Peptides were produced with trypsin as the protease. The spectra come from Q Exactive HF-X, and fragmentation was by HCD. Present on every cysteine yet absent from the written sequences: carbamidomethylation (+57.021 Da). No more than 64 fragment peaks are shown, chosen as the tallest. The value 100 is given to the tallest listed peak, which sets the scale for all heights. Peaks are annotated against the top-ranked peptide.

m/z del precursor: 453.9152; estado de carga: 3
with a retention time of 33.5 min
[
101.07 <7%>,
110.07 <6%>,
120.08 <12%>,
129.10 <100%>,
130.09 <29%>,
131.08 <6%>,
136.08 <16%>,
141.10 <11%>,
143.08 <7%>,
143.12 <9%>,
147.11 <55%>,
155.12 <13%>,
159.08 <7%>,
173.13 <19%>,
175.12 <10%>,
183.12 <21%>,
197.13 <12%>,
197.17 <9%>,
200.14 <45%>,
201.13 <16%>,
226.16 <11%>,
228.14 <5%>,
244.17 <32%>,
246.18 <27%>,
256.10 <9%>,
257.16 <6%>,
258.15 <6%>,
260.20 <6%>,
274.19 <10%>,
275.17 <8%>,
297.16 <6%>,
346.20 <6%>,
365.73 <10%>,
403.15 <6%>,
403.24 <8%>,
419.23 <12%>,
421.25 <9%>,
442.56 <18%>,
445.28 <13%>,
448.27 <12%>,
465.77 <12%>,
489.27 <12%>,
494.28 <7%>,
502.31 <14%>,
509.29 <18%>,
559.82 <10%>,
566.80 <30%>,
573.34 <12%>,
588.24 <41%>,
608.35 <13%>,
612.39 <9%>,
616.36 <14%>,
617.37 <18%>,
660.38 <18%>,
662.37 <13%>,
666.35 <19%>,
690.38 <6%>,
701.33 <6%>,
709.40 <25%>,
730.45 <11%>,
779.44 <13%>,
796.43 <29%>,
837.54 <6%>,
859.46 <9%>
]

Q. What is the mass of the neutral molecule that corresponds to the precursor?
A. Neutral mass = 3 × (m/z − 1.00728) = 1358.724 Da.

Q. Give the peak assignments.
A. {"y1 +K": 147.11, "y2 +V": 246.18, "y4 +DQ": 489.27, "y5 +K": 617.37, "y6 +I": 730.45, "y6 2+": 365.73, "y8 2+ +AE": 465.77, "y9 2+ +S": 509.29, "y10 2+ +D": 566.80, "b2 +NL": 228.14, "y1-H2O": 129.10, "y1-NH3": 130.09, "y7-H2O 2+": 421.25, "a2": 200.14, "int(DSAE)": 403.15, "imm(Q)": 101.07}

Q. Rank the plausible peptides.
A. {"NLDSAEIKDQVK": "99%"}

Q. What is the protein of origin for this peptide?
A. AI-2E family transporter (MX635_03545, A0AAW8R9A3, Carnobacterium divergens), residues 118 to 129 (shared; other genes: 1).

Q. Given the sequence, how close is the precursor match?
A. The theoretical m/z is 453.9087, which gives an error of +14.4 ppm.

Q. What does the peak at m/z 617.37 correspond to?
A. At m/z 617.37: y5, corresponding to the last 5 residues (KDQVK), charge 1+.